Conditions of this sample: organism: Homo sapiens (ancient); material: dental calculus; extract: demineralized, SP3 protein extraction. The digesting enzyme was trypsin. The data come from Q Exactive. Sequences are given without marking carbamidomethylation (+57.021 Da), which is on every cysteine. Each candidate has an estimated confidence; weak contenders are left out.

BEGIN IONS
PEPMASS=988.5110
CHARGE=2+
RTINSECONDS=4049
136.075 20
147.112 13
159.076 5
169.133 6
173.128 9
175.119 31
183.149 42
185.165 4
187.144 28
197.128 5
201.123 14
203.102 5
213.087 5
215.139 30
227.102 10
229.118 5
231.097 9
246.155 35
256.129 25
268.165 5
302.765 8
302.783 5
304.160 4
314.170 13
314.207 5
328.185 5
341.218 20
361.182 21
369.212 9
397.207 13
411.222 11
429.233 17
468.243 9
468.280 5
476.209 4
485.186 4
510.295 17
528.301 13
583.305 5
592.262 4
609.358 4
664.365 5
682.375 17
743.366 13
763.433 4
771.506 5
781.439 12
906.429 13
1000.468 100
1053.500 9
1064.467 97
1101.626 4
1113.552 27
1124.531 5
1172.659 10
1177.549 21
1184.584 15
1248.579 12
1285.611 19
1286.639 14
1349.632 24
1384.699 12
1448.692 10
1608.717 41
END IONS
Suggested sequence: TIVDVVTAIPM(ox)TSAQEER - confident, 99%
Precursor error: +7.2 ppm
Matched intensity: 52%
Cleavages seen: 10 of 17
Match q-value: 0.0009
Precursor neutral mass: 1975.007 Da
Residues whose order the peaks leave open: T1-I2, P10-E16
Ions assigned:
y1 175.119
a2 187.144
b2-H2O 197.128
b2 215.139
y2 304.160
int(VDV) 314.170
b3 314.207
int(IVD) 328.185
b4-H2O 411.222
b4 429.233
b5-H2O 510.295
b5 528.301
b6-H2O 609.358
b8-H2O 781.439
y9-CH4SO 1000.468
y9 1064.467
y10-CH4SO 1113.552
y10 1177.549
y11-CH4SO 1184.584
y11 1248.579
y12 1349.632
y13-CH4SO 1384.699
y13 1448.692